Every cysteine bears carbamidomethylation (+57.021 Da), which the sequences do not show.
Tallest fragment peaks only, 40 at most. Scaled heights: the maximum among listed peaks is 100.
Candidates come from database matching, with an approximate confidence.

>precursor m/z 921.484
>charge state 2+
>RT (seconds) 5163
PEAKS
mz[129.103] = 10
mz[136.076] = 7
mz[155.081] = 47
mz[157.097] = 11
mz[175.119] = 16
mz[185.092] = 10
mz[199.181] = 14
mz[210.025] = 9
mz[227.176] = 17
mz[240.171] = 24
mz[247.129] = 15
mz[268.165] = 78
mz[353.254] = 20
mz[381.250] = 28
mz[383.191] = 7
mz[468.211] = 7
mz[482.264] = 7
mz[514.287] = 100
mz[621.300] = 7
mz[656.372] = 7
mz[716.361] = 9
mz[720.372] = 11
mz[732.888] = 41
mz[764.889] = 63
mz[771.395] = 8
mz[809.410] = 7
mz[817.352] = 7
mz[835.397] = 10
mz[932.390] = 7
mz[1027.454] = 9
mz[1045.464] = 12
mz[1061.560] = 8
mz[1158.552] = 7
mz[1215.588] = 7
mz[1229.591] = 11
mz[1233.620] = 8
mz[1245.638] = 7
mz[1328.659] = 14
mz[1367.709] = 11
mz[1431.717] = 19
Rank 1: LLSPPTGDLLDVLAM[Oxidation]DR [99%]
Modifications: oxidation on M15
Chemical formula: C80H136N20O27S
Calculated monoisotopic mass: 1840.9605 Da
Explained intensity: 37%
Backbone bonds with an ion: 9 of 16
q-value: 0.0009
Order not fixed by the main ion series: P5-T6, G7-D8, L13-D16
Peak assignments: y1 175.119 | a2 199.181 | b2 227.176 | int SPPT 383.191 | int PPTGD 468.211 | y5 621.300 | y6-CH4SO 656.372 | y13 2+ 716.361 | y6 720.372 | y14-CH4SO 2+ 732.888 | y14 2+ 764.889 | y7-CH4SO 771.395 | y7 835.397 | y9 1061.560 | y11 1233.620 | y13-CH4SO 1367.709 | y13 1431.717

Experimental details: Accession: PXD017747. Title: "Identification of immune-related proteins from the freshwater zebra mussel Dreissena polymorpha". The origin of the sample is Dreissena polymorpha. Peptides were produced with trypsin as the protease. Spectrometer: Q Exactive HF.